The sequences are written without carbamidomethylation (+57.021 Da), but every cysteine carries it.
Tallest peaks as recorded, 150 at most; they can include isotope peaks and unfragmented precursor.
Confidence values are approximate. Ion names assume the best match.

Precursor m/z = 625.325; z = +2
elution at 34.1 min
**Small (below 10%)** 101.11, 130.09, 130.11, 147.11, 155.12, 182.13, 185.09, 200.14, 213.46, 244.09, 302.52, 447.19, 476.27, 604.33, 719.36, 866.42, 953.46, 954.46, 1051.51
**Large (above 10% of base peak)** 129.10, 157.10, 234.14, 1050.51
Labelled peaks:
101.11: a(1)
129.10: y(1)-H2O
130.09: y(1)-NH3
130.11: y(1)-H2O 13C
147.11: y(1)
182.13: b(2)-H2O
200.14: b(2)
234.14: y(2)
447.19: internal-PSFD
476.27: y(4)
604.33: y(5)
719.36: y(6)
866.42: y(7)
953.46: y(8)
954.46: y(8) 13C
1050.51: y(9)
1051.51: y(9) 13C
Leading candidate: KAPSFDQLESK (0.99)
Mods: none; Elemental formula: C55H88N14O19; Explained intensity: 88%; Bond coverage: 8 of 10; Measured neutral mass: 1248.635 Da; Order not shown by the fragments: K1-A2, L8-E9

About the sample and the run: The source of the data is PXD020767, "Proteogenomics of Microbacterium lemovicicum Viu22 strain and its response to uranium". Origin (species): Microbacterium sp. LEw-1055. The sample: strain: Viu22. Proteins were cut into peptides with trypsin. Spectra were acquired on Q Exactive HF.